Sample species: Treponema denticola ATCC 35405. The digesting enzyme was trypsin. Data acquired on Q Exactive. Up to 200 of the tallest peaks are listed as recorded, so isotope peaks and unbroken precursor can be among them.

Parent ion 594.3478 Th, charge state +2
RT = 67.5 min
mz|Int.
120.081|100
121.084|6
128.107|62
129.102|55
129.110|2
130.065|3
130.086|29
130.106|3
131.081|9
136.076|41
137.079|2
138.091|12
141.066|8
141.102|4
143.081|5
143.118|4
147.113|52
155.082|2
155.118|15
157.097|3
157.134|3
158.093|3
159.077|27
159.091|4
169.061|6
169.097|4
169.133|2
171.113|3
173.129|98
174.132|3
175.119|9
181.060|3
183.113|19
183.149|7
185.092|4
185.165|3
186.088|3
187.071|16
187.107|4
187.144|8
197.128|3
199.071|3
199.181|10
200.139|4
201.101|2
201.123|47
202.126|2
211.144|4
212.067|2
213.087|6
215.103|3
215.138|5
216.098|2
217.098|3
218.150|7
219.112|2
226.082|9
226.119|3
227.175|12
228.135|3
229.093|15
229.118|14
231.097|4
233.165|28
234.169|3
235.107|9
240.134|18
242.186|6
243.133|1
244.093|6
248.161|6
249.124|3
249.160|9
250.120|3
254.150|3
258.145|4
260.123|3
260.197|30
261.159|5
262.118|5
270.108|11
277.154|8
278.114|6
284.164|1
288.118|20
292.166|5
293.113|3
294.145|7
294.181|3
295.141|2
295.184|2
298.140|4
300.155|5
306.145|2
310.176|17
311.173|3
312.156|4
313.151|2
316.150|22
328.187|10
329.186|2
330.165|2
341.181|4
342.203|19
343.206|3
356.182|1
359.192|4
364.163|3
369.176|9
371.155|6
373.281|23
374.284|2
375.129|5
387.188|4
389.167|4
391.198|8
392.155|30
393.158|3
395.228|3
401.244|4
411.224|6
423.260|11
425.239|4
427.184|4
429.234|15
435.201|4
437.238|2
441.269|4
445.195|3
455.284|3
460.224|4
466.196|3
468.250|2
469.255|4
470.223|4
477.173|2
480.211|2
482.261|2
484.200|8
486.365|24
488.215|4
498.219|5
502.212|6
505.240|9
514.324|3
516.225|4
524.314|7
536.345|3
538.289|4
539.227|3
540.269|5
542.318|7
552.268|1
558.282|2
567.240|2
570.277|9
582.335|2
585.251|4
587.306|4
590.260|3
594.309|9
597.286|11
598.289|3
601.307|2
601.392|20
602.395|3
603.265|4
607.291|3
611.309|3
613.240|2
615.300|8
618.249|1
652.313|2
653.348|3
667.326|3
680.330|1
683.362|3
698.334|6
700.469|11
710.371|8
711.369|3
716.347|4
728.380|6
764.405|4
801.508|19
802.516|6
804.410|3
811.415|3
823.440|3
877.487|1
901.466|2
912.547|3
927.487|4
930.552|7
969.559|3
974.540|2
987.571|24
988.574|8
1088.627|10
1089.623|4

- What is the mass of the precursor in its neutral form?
  Result 1186.681 Da; calc: (m/z − 1.00728) × 2.

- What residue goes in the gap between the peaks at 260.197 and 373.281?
  Delta = 113.084; match: leucine or isoleucine (L/I) (residue mass 113.084).

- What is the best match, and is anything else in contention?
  {"VTGETVDLLLK": "99%"}

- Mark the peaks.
  147.113 is y1 +K, 260.197 is y2 +L, 373.281 is y3 +L, 486.365 is y4 +L, 601.392 is y5 +D, 801.508 is y7 +TV, 930.552 is y8 +E, 987.571 is y9 +G, 1088.627 is y10 +T, 201.123 is b2 +VT, 258.145 is b3 +G, 387.188 is b4 +E, 587.306 is b6 +TV, 129.102 is y1-18, 130.086 is y1-17, 242.186 is y2-18, 912.547 is y8-18, 969.559 is y9-18, 183.113 is b2-18, 240.134 is b3-18, 369.176 is b4-18, 470.223 is b5-18, 173.129 is a2, 359.192 is a4, 270.108 is int TGE-18, 288.118 is int TGE, 298.140 is int TVD-18, 312.156 is int ETV-18, 316.150 is int TVD, 328.187 is int VDL, 330.165 is int ETV, 342.203 is int DLL, 389.167 is int TGET, 429.234 is int TVDL, 441.269 is int VDLL, 445.195 is int ETVD, 455.284 is int DLLL, 174.132 is a2 iso1, 202.126 is b2 iso1, 343.206 is int DLL iso1, 374.284 is y3 iso1, 602.395 is y5 iso1, 802.516 is y7 iso1, 988.574 is y9 iso1, 1089.623 is y10 iso1

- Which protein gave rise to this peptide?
  Chemotaxis protein CheA (cheA, F7IW68), residues 87 to 97.

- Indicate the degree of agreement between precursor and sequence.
  The calculated m/z is 594.3477, so the error is +0.1 ppm.